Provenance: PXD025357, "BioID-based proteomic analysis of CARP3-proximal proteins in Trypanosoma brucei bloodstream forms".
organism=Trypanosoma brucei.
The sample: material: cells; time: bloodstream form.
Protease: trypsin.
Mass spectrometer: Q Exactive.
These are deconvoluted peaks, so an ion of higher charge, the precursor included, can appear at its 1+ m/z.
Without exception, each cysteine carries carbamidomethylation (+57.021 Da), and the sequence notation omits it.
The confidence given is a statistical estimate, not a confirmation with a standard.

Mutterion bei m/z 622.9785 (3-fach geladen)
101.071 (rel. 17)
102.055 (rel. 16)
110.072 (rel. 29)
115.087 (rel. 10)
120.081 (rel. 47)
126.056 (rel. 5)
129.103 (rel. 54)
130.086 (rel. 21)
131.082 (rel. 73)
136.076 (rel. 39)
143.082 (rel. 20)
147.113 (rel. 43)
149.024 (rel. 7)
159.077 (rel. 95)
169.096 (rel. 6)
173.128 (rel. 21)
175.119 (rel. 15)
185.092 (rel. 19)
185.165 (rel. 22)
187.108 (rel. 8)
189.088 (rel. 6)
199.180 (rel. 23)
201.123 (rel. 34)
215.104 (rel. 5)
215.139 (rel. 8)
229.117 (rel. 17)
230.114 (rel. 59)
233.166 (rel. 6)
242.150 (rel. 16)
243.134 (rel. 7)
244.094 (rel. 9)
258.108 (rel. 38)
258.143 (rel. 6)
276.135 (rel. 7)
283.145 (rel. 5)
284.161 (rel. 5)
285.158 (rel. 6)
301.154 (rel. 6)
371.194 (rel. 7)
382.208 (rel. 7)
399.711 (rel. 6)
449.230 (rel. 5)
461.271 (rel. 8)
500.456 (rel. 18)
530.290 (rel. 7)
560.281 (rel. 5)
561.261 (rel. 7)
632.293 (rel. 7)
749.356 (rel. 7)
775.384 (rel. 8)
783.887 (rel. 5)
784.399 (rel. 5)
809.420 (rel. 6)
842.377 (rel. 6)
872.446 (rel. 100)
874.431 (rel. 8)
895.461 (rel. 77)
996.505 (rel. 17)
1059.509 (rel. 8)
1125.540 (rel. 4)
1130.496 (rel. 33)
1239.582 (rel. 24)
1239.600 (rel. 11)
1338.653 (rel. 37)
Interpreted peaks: [(102.06, "imm E"), (110.07, "imm H"), (129.10, "y1-H2O"), (130.09, "y1-NH3"), (131.08, "a2"), (147.11, "y1"), (159.08, "b2"), (230.11, "b3"), (258.11, "internal AAD"), (258.14, "internal TGV"), (283.15, "b4-H2O"), (301.15, "b4"), (371.19, "internal AADI"), (399.71, "y8²⁺"), (461.27, "y5"), (775.38, "y15-NH3²⁺"), (783.89, "y15²⁺"), (895.46, "y9"), (996.51, "y10"), (1125.54, "y11"), (1239.60, "y12"), (1338.65, "y13")]
Assignment: SAAADIVNETPHAEGTGVK
Match confidence: 0.99
Mods: none
Molecular formula: C78H127N23O30
Calculated monoisotopic mass: 1865.9119 Da
Error: +0.9 ppm
Bond coverage: 11 of 18
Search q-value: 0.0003
Source protein: Protein kinase, putative (Tb11.46.0003, Q386V5)
Residues: 153-171
Taxon: Trypanosoma brucei
Precursor neutral mass: 1865.914 Da